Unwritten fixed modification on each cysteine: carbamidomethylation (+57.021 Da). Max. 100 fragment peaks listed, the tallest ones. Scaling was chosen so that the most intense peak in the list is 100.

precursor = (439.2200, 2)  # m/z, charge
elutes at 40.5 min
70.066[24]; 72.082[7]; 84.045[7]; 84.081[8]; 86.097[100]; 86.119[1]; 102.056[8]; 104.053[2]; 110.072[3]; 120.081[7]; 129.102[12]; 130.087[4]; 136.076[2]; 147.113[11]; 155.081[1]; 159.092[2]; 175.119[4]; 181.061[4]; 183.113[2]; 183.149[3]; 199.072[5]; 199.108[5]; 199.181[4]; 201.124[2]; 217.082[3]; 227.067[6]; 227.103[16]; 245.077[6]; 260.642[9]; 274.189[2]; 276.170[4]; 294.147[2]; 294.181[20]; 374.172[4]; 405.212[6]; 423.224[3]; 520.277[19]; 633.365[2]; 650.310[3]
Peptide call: EDLPEFK (near certain, 99%)
Modifications: none | Theoretical neutral mass: 876.4229 Da | Protein: 30S ribosomal protein S15 (PANT1444_LOCUS8162, A0A7S0EHK2) | Precursor neutral mass: 876.425 Da | Residues whose order the peaks leave open: E1-D2
Fragment matches: y1 at 147.11, y2 at 294.18, y3 at 423.22, y4 at 520.28, y4^2 at 260.64, y5 at 633.37, b2 at 245.08, y1-H2O at 129.10, y1-NH3 at 130.09, y2-H2O at 276.17, y3-H2O at 405.21, b2-H2O at 227.07, a1 at 102.06, a2 at 217.08, int(PE-CO) at 199.11, int(PE) at 227.10, int(PEF) at 374.17, Imm-P at 70.07, Imm-E-H2O at 84.05, Imm-K-NH3 at 84.08, Imm-L/I at 86.10, Imm-F at 120.08

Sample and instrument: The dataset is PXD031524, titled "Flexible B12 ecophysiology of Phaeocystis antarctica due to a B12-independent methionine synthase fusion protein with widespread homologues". organism=Phaeocystis antarctica. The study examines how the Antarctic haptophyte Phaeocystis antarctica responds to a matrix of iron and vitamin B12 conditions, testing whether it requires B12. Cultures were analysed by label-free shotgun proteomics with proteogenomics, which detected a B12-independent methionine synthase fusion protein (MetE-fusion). Digestion protease: trypsin. Measurements were performed with Q Exactive as the instrument.